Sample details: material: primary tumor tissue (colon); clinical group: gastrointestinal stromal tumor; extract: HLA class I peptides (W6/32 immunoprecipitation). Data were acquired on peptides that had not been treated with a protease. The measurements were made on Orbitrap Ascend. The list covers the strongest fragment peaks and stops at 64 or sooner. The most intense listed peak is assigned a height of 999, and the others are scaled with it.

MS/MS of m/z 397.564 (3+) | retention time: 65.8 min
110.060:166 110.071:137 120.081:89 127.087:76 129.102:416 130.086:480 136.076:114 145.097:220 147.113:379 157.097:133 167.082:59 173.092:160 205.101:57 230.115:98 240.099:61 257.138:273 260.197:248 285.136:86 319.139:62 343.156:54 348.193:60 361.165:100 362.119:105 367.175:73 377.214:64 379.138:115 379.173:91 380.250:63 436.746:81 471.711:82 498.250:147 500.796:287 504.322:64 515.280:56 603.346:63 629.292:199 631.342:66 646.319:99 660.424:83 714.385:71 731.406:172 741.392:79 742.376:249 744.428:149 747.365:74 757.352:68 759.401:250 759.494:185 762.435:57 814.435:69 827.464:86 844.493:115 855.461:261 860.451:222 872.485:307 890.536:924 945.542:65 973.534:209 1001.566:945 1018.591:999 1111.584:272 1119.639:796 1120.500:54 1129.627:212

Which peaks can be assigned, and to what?
147.113 = y1, 260.197 = y2, 504.322 = y4, 660.424 = y5, 759.494 = y6, 380.250 = y6^2, 890.536 = y7, 1018.591 = y8, 1119.639 = y9, 173.092 = b2, 129.102 = y1-18, 130.086 = y1-17, 1001.566 = y8-17, 145.097 = a2, 230.115 = int(TQ), 515.280 = int(QMVR)

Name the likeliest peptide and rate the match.
ATQMVRMILK
Probability correct: 0.99

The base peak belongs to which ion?
It is y8 at m/z 1018.591: the last 8 residues (QMVRMILK), charge 1+.

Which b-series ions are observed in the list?
b2.

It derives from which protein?
T-complex protein 1 subunit epsilon (CCT5, P48643), residues 520 to 529.